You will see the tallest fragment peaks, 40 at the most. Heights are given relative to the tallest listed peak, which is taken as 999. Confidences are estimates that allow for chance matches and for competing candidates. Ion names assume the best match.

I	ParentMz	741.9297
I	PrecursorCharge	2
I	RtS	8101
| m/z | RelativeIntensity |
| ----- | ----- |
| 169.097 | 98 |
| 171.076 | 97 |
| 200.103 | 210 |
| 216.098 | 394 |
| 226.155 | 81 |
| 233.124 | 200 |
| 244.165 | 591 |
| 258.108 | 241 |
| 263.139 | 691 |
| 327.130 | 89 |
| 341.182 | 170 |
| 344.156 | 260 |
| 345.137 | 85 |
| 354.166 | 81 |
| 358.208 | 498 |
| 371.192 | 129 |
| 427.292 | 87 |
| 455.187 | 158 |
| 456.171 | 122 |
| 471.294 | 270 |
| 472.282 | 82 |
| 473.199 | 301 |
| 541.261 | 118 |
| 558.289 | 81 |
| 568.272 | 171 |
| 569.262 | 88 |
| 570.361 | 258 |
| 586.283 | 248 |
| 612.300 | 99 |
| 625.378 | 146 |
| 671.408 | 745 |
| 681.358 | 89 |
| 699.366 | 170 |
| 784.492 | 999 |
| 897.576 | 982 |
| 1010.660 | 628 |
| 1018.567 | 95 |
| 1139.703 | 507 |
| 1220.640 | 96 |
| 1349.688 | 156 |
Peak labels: 244.165: y2 +PK; 358.208: y3 +N; 471.294: y4 +L; 570.361: y5 +V; 671.408: y6 +T; 784.492: y7 +L; 897.576: y8 +L; 1010.660: y9 +L; 1139.703: y10 +E; 216.098: b3 +SGA; 344.156: b4 +Q; 473.199: b5 +E; 586.283: b6 +L; 699.366: b7 +L; 226.155: y2-H2O; 341.182: y3-NH3; 625.378: y11-H2O^2; 327.130: b4-NH3; 455.187: b5-H2O; 456.171: b5-NH3; 568.272: b6-H2O; 681.358: b7-H2O; 558.289: a6; 200.103: int(AQ); 258.108: int(QE); 371.192: int(QEL); 427.292: int(LLTV)
Top hit: SGAQELLLTVLNPK 0.99
Molecular formula: C66H115N17O21
Share of listed intensity explained: 81%
Species: Aquifex aeolicus

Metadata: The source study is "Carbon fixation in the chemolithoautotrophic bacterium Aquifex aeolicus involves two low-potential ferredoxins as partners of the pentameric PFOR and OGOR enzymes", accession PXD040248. Source organism: Aquifex aeolicus. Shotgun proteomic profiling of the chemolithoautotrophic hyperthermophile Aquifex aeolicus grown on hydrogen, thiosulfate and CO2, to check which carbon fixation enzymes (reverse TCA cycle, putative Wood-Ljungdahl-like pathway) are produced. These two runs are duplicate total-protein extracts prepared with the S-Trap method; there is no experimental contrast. The sample: strain: VF5; material: cells; medium: SME mineral medium with thiosulfate under H2/CO2; time: late exponential phase; extract: total protein extract (5% SDS), S-Trap digestion. Enzymatic digestion was performed using trypsin. Spectra from Q Exactive, fragmentation method HCD.